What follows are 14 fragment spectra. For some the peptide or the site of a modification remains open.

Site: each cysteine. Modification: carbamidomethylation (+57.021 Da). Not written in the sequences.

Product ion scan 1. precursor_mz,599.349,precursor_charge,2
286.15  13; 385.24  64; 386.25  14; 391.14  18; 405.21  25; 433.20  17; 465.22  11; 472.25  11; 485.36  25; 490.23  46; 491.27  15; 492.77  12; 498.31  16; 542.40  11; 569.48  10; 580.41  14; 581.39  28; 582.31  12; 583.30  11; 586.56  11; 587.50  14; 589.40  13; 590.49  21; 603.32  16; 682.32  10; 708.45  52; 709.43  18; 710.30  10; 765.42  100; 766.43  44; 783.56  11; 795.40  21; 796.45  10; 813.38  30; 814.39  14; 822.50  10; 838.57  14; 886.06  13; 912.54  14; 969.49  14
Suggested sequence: N[+0.9840]LGFGPLLPLR (0.95)
PTMs: deamidation on N1
Bonds covered: 6 of 10
Fragment annotation:
765.42: y7
385.24: y3
708.45: y6
490.23: b5
766.43: y7 isotope
813.38: b8
485.36: y9++
405.21: a4
795.40: b8-H2O
590.49: precursor-H2O++
709.43: y6 isotope
433.20: b4
498.31: y4
491.27: b5 isotope
969.49: y9
912.54: y8
814.39: b8 isotope
386.25: y3 isotope
286.15: b3
472.25: b5-H2O
682.32: b7-H2O
796.45: b8-H2O isotope

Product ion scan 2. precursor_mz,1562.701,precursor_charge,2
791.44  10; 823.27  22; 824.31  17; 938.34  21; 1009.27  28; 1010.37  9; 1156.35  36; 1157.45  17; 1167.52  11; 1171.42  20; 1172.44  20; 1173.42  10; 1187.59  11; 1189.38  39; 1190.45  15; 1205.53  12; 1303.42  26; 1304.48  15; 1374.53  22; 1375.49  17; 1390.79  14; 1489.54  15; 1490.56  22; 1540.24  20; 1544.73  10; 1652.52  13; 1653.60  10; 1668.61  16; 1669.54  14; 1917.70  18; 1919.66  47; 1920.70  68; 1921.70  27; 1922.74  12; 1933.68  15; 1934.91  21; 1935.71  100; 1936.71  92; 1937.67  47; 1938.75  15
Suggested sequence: GGDITLFSPSDVP[+15.9949]GLYDAFFADQDEFER (0.35)
Fragment annotation:
1935.71: y16
1936.71: y16 isotope
1189.38: b12
1156.35: y9
1009.27: y8
1303.42: y10
1374.53: y11
823.27: y6
938.34: y7
1171.42: b12-H2O
1172.44: b12-NH3
1917.70: y16-H2O
1157.45: y9 isotope
1375.49: y11 isotope
1489.54: y12
1304.48: y10 isotope
1190.45: b12 isotope
1652.52: y13
1167.52: y20++
1173.42: b12-NH3 isotope
1653.60: y13 isotope
791.44: b8
1010.37: y8 isotope

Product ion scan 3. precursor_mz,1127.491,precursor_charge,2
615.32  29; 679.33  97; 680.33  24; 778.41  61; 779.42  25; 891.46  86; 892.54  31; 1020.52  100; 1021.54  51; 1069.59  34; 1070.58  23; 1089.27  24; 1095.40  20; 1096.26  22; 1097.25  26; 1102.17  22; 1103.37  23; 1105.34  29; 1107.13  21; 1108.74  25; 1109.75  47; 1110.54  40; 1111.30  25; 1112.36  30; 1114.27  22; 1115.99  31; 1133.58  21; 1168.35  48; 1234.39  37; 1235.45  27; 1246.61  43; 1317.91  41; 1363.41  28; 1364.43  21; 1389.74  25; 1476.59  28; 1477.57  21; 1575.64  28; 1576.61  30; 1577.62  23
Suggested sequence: CDMVDDEE[+14.0157]LLELVEM[+15.9949]EVR (0.35)
Fragment annotation:
1020.52: y8
679.33: y5
891.46: y7
778.41: y6
1021.54: y8 isotope
1246.61: y10
1234.39: b10
892.54: y7 isotope
1576.61: b13 isotope
1575.64: b13
1476.59: b12
1363.41: b11
1235.45: b10 isotope
1389.74: y11
779.42: y6 isotope
680.33: y5 isotope
1103.37: b9-H2O
1133.58: y9
1477.57: b12 isotope
1364.43: b11 isotope

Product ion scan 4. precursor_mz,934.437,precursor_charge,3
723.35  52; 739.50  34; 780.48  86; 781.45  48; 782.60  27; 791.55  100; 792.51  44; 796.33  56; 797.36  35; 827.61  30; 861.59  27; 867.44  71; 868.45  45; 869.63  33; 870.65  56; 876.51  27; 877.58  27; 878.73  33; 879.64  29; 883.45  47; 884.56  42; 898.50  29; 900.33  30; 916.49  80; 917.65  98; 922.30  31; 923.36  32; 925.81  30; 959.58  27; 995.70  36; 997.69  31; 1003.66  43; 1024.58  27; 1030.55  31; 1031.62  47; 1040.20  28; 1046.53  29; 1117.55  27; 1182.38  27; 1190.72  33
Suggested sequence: LHLIANEP[+15.9949]GTYDGISASYSGP[+15.9949]GFSGMK (0.30); else LHLIANEP[+15.9949]GTYDGISASYSGPGFSGM[+15.9949]K (0.05)
Fragment annotation (top candidate):
791.55: b7
796.33: y8
870.65: y17++
883.45: y9
792.51: b7 isotope
1003.66: b19++
797.36: y8 isotope
739.50: y7
878.73: b17++
1190.72: b23++
1046.53: y10
861.59: y17-H2O++
876.51: a8

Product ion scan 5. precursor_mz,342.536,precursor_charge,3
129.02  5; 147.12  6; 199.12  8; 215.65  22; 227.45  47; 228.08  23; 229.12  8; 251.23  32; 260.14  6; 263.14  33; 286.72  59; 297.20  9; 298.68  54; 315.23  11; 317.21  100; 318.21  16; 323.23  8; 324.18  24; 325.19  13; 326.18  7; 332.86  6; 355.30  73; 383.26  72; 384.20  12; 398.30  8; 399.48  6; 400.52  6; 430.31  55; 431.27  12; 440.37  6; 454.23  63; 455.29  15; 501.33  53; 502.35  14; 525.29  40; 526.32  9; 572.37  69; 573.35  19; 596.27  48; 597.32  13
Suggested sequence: [+26.0157]-AGDIAAAIGLK (0.80)
Fragment annotation:
317.21: y3
355.30: b8++
383.26: b4
572.37: y6
454.23: b5
286.72: y6++
430.31: y4
298.68: b7++
501.33: y5
596.27: b7
227.45: b5++
525.29: b6
263.14: b6++
251.23: y5++
215.65: y4++
573.35: y6 isotope
455.29: b5 isotope
502.35: y5 isotope
597.32: b7 isotope
384.20: b4 isotope
431.27: y4 isotope
526.32: b6 isotope
260.14: y2
440.37: b10++
147.12: y1
129.02: y1-H2O

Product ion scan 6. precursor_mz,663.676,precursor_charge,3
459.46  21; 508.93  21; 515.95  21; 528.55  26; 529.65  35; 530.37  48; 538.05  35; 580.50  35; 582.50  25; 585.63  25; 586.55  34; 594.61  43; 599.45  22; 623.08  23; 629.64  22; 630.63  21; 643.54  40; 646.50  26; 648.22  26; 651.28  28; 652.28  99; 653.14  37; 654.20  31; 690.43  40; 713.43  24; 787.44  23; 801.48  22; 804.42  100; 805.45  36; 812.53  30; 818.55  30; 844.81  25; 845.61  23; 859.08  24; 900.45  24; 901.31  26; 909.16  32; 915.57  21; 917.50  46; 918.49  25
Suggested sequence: VN[+0.9840]MLAGDVAALNQQATDKK selected as M+1 (0.30); else VNMLAGDVAALNQQATDKK selected as M+2 (0.10)
Fragment annotation (top candidate):
530.37: b5
594.61: y11++
690.43: y6
818.55: y7
801.48: b8
459.46: b4

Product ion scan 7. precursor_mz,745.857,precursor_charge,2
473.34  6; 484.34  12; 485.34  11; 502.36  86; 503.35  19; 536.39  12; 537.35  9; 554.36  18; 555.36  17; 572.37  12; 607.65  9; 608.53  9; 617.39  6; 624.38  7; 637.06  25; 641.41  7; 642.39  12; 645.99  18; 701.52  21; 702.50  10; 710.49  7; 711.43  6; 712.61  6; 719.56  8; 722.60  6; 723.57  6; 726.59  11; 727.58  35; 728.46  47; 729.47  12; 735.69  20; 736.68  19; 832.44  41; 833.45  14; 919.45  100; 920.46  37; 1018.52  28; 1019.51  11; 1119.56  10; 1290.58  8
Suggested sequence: SIGNTVSPQDVMN[+0.9840]K (0.65); else SIGNTVSPQ[+0.9840]DVMNK (0.30)
Fragment annotation (top candidate):
919.45: y8
728.46: a8
832.44: y7
920.46: y8 isotope
1018.52: y9
637.06: y12-H2O++
554.36: b6-H2O
645.99: y12++
833.45: y7 isotope
642.39: b7-NH3
572.37: b6
1019.51: y9 isotope
1119.56: y10
1290.58: y12
641.41: b7-H2O
473.34: b5
617.39: y11++

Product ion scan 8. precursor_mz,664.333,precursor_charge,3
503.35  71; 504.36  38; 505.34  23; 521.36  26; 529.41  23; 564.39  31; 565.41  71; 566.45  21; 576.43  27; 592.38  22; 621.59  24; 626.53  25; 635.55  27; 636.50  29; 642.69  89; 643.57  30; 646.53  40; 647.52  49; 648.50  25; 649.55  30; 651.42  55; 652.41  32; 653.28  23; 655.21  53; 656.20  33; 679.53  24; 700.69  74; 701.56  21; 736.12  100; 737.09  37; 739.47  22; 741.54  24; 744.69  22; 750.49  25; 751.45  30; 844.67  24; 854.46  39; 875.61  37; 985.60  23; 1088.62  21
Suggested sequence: IAISQLDMLLDDAAW[+31.9898]QR (0.40)
Fragment annotation:
736.12: b14++
700.69: b13++
521.36: y3
626.53: b6
741.54: b7
985.60: b9
592.38: y4

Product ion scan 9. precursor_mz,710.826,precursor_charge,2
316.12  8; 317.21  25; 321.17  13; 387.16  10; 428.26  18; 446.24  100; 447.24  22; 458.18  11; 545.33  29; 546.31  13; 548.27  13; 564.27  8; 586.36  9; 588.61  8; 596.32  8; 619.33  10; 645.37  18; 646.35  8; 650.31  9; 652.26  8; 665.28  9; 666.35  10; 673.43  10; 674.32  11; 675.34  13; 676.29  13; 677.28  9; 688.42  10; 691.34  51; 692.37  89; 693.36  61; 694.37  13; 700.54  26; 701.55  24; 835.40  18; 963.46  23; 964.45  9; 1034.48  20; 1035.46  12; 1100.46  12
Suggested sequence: DQ[+0.9840]AAAQESANLSSK (0.50); else DQ[+0.9840]AAAQESANISSK (0.50)
Fragment annotation (top candidate):
963.46: y9
1034.48: y10
835.40: y8
548.27: y5
321.17: y3
1100.46: b11
1035.46: y10 isotope
458.18: b5
387.16: b4
619.33: y6
964.45: y9 isotope
586.36: b6
316.12: b3
588.61: y12++

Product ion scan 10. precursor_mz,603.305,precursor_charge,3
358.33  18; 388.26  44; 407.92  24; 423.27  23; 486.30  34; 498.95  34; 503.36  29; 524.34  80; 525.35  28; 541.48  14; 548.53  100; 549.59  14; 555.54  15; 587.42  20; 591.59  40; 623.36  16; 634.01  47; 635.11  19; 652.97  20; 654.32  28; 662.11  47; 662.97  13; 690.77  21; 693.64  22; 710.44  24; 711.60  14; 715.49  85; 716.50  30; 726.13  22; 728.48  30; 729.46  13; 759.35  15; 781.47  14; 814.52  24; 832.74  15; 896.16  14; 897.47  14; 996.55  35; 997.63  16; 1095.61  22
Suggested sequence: GEEGILEGVE[+14.0157]ASVTTFR (0.30); else GEEGILE[+14.0157]GVEASVTTFR (0.05)
Fragment annotation (top candidate):
524.34: y4
662.11: y12++
634.01: b13-H2O++
486.30: b5
728.48: b7
503.36: y9-H2O++
525.35: y4 isotope
710.44: y6
423.27: y3
693.64: b14++
652.97: y12-H2O++
623.36: y5
711.60: y6 isotope
781.47: y7
729.46: b7 isotope

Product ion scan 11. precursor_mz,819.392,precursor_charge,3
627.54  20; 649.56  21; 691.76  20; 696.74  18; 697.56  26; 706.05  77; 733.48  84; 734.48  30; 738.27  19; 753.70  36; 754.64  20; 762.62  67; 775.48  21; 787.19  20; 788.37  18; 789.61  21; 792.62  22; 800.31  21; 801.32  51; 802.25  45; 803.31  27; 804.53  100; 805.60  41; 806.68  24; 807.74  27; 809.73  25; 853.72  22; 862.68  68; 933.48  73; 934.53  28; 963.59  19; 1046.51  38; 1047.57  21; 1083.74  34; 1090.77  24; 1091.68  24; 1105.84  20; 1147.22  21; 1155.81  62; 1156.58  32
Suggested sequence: NTLLHEQWCDLLEAN[+0.9840]SVDAVK (0.85)
PTMs: deamidation on N15
Bonds covered: 7 of 20
Fragment annotation:
804.53: y8
733.48: y7
706.05: b11++
933.48: y9
862.68: b14++
762.62: b12++
1155.81: b20++
805.60: y8 isotope
1046.51: y10
734.48: y7 isotope
934.53: y9 isotope
1047.57: y10 isotope
649.56: b10++
963.59: b16++

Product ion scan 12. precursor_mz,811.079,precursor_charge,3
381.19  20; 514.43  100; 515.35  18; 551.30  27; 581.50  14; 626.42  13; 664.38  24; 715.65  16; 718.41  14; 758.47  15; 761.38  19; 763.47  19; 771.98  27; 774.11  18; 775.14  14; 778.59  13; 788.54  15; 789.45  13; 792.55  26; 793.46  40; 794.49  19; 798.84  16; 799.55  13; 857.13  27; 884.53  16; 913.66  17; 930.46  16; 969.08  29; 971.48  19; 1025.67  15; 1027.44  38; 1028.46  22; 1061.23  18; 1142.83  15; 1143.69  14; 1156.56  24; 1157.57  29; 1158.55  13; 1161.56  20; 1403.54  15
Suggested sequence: LESFNAVSSLILGQ[+0.9840]SENFIAYK (0.45); else LESFNAVSSLILGQSENFIAYK selected as M+1 (0.40)
Fragment annotation (top candidate):
1157.57: y10
792.55: y14++
381.19: y3
1161.56: b11
971.48: y8
761.38: b7
884.53: y7
581.50: b11++
1158.55: y10 isotope

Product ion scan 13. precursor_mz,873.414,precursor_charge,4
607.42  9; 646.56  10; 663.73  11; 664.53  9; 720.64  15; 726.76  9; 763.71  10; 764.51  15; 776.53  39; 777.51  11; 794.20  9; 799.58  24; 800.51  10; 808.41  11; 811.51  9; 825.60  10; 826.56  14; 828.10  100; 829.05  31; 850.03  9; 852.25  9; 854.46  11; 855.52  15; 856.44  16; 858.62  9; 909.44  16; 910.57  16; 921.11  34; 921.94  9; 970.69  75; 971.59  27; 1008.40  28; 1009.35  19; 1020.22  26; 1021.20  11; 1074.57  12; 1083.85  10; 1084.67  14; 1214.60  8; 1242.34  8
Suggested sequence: [+26.0157]-DQVDYM[+15.9949]DVSTQQVVSVGASLIPFLEHDDANR (0.75)
Fragment annotation:
828.10: y15++
970.69: y18++
776.53: b13++ or b6-H2O
921.11: y17++
1008.40: b8
1020.22: y19++
799.58: y14++ or y22+++
1009.35: b8 isotope
856.44: y7
909.44: b7
720.64: y12++
607.42: y10++
1242.34: y23++

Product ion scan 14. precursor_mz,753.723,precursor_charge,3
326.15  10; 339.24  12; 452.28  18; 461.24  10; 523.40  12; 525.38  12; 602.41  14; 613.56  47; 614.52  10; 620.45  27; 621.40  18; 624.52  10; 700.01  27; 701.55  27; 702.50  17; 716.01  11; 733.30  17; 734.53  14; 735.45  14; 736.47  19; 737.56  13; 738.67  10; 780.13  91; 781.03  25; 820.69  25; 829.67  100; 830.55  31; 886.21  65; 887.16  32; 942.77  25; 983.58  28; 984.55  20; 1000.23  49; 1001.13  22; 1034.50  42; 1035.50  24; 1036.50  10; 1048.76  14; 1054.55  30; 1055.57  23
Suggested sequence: YPDLLVGVRPN[+0.9840]GLEDTPQFK (0.90)
PTMs: deamidation on N11
Bonds covered: 9 of 19
Fragment annotation:
829.67: y15++
780.13: y14++
886.21: y16++
1000.23: y18++
613.56: b11++
1034.50: y9
983.58: b18++
701.55: b6
620.45: y5
820.69: b15++ or y15-H2O++
942.77: y17++
1035.50: y9 isotope
735.45: y6
602.41: b5

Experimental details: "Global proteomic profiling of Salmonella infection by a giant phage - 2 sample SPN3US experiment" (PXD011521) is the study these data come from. The study profiles the proteome of Salmonella enterica serovar Typhimurium cells infected with the giant phage SPN3US. It compares them with an uninfected culture at 20 minutes post infection. Each sample's gel lane was cut into six slices that were analysed separately. The proteins were cleaved with trypsin. Tandem mass spectra were obtained on LTQ Orbitrap Velos. Fragment m/z values are accurate only to about 0.5.